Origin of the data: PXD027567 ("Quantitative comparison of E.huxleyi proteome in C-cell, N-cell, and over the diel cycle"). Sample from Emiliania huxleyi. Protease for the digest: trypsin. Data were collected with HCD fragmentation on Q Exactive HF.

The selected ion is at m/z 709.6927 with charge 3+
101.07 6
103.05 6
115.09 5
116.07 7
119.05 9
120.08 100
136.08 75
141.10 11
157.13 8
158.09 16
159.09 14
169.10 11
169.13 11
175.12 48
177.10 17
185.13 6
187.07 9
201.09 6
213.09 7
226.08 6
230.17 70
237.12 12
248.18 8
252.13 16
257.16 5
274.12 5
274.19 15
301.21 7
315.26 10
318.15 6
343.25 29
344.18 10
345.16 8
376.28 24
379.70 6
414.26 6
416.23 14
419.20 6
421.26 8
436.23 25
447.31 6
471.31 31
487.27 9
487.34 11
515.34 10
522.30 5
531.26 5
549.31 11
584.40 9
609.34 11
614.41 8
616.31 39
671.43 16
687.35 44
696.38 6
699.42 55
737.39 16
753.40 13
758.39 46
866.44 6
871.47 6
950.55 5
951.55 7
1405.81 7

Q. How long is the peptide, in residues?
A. The peptide is 19 residues long.

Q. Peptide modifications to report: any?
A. Yes, the peptide has a TMT 6/10/11-plex tag on the N-terminus.

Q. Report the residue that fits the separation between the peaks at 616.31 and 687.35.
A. For a gap of 71.04, the match is alanine (A), with residue mass 71.04.

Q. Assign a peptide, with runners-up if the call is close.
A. (tmt)-ADAEAAIADGFEGASTFVR
Probability: 99%

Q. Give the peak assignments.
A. 120.08 = imm. F; 158.09 = y1-NH3; 175.12 = y1; 230.17 = tag ion; 257.16 = y2-NH3; 274.19 = y2; 301.21 = b1; 416.23 = b2; 421.26 = y3; 487.27 = b3; 522.30 = y4; 609.34 = y5; 616.31 = b4; 687.35 = b5; 737.39 = y7; 758.39 = b6; 866.44 = y8; 871.47 = b7

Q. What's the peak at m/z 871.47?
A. The peak at m/z 871.47 comes from b7, that is, the first 7 residues (ADAEAAI), charge 1+.